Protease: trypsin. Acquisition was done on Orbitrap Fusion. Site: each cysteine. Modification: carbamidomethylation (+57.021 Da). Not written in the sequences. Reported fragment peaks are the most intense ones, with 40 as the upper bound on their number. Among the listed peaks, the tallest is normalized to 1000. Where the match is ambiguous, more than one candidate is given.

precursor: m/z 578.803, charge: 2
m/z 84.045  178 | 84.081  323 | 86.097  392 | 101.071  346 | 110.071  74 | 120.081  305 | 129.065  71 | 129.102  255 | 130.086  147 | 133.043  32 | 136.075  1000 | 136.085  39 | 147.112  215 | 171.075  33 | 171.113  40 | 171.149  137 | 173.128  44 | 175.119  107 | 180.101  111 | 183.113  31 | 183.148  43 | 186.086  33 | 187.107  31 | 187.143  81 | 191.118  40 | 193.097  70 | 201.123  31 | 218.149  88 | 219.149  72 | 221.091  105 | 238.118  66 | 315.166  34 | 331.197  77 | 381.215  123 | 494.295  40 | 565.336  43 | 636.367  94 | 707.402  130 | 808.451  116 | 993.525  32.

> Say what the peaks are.
147.112 = y1+ +K | 218.149 = y2+ +A | 381.215 = y3+ +Y | 494.295 = y4+ +L | 565.336 = y5+ +A | 636.367 = y6+ +A | 707.402 = y7+ +A | 808.451 = y8+ +T | 993.525 = y10+ +GQ | 221.091 = b2+ +YG | 129.102 = y1-H2O+ | 130.086 = y1-NH3+ | 201.123 = y2-NH3+ | 193.097 = a2+ | 186.086 = int(GQ) | 315.166 = int(TAAA) | 84.045 = immonium Q-NH3 | 84.081 = immonium K-NH3 | 86.097 = immonium L/I | 101.071 = immonium Q | 136.075 = immonium Y

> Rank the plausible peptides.
* YGQTAAALYAK [confident, 99%]

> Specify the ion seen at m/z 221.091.
Assignment for m/z 221.091: b2+, i.e. the first 2 residues (YG), charge 1+.

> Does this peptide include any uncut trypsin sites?
No site was missed.

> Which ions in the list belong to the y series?
y1, y2, y3, y4, y5, y6, y7, y8 and y10.